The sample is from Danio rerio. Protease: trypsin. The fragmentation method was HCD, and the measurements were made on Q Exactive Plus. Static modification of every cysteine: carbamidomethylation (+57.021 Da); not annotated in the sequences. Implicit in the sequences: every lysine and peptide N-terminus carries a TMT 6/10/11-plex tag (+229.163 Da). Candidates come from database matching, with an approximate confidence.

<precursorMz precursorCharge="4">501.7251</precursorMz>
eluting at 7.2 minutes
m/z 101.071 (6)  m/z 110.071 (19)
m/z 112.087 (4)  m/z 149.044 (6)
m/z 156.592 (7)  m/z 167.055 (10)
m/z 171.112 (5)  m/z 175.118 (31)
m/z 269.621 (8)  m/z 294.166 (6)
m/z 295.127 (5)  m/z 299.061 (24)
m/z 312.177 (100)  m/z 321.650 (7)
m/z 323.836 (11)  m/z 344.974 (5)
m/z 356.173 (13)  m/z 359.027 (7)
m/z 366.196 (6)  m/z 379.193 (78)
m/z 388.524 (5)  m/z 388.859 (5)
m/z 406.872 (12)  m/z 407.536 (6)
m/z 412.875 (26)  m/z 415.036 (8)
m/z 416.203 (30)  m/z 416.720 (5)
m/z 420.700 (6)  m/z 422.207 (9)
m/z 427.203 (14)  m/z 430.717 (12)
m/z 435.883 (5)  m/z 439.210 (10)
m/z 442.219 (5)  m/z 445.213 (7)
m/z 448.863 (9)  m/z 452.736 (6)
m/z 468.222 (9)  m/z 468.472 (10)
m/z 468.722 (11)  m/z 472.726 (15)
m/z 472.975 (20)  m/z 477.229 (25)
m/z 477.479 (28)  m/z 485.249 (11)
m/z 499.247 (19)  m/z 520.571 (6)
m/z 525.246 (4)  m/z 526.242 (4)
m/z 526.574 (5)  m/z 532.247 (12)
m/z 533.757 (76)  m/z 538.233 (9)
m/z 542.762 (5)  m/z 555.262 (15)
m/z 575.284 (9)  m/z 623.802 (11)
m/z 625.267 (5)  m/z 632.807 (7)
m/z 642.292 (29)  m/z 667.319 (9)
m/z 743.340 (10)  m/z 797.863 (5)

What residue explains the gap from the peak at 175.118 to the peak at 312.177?
The match is histidine (H): gap 137.059, residue mass 137.059.

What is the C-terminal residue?
R, that is, arginine.

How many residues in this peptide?
Residues: 14.

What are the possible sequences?
ETDREHS[+79.9663]PTSQDHR - high, 99%

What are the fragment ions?
y1 = 175.118, y2 = 312.177, y2²⁺ = 156.592, y3 = 427.203, y4 = 555.262, y5 = 642.292, y5²⁺ = 321.650, y6 = 743.340, y7²⁺ = 420.700, b3 = 575.284, b4²⁺ = 366.196, b5²⁺ = 430.717, b6²⁺ = 499.247, y2-H2O = 294.166, y4-NH3 = 538.233, y4-NH3²⁺ = 269.621, y5-NH3 = 625.267, b5-NH3²⁺ = 422.207, b7-H3PO4²⁺ = 533.757, b9-H3PO4²⁺ = 632.807, b12-H3PO4²⁺ = 797.863, prec-H3PO4⁴⁺ = 477.229, immonium Q = 101.071, immonium H = 110.071, immonium R-NH3 = 112.087, prec-H3PO4⁴⁺+i = 477.479

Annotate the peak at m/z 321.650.
m/z 321.650 represents y5²⁺, namely the last 5 residues (SQDHR), charge 2+.

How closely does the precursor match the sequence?
Computed m/z 501.7247, giving +0.8 ppm error.